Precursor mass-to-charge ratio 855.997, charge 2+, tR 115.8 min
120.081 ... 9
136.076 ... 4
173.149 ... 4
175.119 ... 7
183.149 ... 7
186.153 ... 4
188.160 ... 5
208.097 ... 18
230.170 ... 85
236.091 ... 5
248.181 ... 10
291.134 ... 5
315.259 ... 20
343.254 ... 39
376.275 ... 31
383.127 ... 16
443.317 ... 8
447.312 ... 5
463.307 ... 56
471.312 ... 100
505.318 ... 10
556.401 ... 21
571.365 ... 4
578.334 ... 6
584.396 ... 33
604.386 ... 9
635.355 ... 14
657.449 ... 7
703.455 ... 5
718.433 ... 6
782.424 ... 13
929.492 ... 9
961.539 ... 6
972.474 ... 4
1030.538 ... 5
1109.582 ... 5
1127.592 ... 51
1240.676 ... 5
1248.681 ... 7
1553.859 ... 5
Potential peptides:
* [TMT6plex]-IQIPTFFGDSK[TMT6plex]	near certain
PTMs: a TMT 6/10/11-plex tag on the N-terminus and a TMT 6/10/11-plex tag on K11; Chemical formula: C75[13C]8H129N15[15N]2O21; Monoisotopic mass: 1709.9758 Da; Matched intensity: 78%; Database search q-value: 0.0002; Protein match: ORF (ORF, Q8I7Q1); Location: 234-244
Fragment assignments: 120.081 -> imm. F | 230.170 -> tag ion | 315.259 -> a_1 | 343.254 -> b_1 | 376.275 -> y_1 | 443.317 -> a_2 | 463.307 -> y_2 | 471.312 -> b_2 | 556.401 -> a_3 | 578.334 -> y_3 | 584.396 -> b_3 | 635.355 -> y_4 | 782.424 -> y_5 | 929.492 -> y_6 | 1030.538 -> y_7 | 1109.582 -> y_8-18 | 1127.592 -> y_8 | 1240.676 -> y_9 | 1248.681 -> b_9

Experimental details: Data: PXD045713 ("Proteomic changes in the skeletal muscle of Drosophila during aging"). Species sampled: Drosophila melanogaster. Conditions of this sample: run type: fraction series; strain: w1118; material: thorax (skeletal muscle), male; mixed conditions: age 1 week and 8 weeks; fraction: 13. Protein cleavage by trypsin. Fragmentation by HCD; spectra measured on Orbitrap Fusion.